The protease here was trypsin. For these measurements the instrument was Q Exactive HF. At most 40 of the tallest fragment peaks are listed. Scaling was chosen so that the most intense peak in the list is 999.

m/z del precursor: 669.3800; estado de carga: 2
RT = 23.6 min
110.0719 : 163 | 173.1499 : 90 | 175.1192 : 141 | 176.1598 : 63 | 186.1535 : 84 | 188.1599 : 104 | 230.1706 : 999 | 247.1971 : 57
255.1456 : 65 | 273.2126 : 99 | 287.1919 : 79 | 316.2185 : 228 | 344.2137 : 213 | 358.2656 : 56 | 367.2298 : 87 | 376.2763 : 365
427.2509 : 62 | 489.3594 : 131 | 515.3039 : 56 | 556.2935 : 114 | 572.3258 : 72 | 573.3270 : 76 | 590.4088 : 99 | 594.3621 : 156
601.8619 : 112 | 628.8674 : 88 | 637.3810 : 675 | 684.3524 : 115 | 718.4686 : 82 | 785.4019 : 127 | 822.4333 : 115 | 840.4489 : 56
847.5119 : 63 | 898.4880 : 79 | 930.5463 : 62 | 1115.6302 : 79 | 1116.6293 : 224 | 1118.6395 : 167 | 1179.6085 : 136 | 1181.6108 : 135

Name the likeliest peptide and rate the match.
1) (tmt)-NM(ox)EQTIK(tmt) (99%)

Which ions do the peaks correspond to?
376.2763	y1
489.3594	y2
590.4088	y3
718.4686	y4
847.5119	y5
344.2137	b1
358.2656	y1-H2O
930.5463	y6-CH4SO
427.2509	b2-CH4SO
556.2935	b3-CH4SO
684.3524	b4-CH4SO
785.4019	b5-CH4SO
898.4880	b6-CH4SO
316.2185	a1
637.3810	precursor-CH4SO^2+
230.1706	whole tag